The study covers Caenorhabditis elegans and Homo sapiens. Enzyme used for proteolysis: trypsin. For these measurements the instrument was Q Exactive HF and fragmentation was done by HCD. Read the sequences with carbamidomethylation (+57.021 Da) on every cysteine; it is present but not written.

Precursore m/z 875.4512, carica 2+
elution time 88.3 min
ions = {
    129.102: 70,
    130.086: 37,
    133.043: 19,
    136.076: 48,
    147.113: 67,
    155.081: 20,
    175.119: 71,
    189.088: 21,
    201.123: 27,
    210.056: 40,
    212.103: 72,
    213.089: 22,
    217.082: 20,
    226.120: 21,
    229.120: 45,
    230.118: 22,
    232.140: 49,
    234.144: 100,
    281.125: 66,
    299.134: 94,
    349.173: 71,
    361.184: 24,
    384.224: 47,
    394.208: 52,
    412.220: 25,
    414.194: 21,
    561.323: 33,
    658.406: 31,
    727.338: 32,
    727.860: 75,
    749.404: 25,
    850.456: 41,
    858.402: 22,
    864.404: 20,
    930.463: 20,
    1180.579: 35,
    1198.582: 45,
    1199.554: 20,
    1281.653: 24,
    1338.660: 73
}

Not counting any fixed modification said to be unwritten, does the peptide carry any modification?
No modification to report.

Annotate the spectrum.
ion	m/z
y1-18	129.102
y1-17	130.086
y1	147.113
b2	155.081
int TS	189.088
int SI	201.123
b3	212.103
y2	234.144
b4-18	281.125
b4	299.134
y3	349.173
a5	384.224
b5-18	394.208
b5	412.220
y5	561.323
y7	749.404
y8	850.456
y13	1281.653
y14	1338.660

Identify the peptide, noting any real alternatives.
PGGSIGTGSSVTSTLVDSK - 0.99

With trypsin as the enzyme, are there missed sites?
No missed cleavages.